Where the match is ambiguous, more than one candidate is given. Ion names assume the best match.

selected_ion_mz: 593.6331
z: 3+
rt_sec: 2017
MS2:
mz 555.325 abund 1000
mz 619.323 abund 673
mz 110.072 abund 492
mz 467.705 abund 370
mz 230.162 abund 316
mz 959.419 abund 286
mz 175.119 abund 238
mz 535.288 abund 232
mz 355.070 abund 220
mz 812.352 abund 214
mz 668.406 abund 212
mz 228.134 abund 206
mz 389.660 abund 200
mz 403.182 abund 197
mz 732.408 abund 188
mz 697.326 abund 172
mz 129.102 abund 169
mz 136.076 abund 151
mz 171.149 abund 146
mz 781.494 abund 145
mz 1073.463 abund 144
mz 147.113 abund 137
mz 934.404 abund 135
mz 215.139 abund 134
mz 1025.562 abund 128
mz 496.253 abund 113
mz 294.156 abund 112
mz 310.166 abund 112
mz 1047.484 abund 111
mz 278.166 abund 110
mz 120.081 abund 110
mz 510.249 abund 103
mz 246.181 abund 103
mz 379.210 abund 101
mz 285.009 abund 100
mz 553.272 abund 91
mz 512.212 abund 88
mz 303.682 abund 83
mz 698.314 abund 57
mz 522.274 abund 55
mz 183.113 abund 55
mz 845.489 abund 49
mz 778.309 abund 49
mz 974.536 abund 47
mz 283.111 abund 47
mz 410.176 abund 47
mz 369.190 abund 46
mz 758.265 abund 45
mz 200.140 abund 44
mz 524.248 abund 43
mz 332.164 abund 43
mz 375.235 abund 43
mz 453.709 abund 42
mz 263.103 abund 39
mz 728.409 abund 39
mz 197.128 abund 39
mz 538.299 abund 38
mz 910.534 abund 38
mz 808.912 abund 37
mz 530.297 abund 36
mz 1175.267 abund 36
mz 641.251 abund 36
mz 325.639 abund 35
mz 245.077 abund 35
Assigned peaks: Imm-H (110.072), a2 (129.102), y1 (175.119), y5-64^2+ (278.166), b3 (294.156), y5^2+ (310.166), y3 (375.235), b8^2+ (403.182), b9^2+ (467.705), y4 (522.274), b10^2+ (524.248), b6 (553.272), y5-64 (555.325), y5 (619.323), y6-64 (668.406), y6 (732.408), y7-64 (781.494), y7 (845.489), y8-64 (910.534), b9 (934.404), y8 (974.536), y9-64 (1025.562), b10 (1047.484)
Rank 1: VGHSTAHDEIIPM[Oxidation]SIR (0.99)
Chemical formula: C75H123N23O25S; Precursor error: -0.4 ppm; Share of listed intensity explained: 53%; Cleavages seen: 9 of 15; Taxon: Homo sapiens; Precursor neutral mass: 1777.877 Da

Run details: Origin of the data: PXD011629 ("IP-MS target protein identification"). Sample details: material: SDS-PAGE gel band of immunoprecipitate; treatment: immunoprecipitation with monoclonal antibody; extract: antibody pull-down, in-gel digest. The proteins underwent trypsin digestion. Fragmentation by HCD.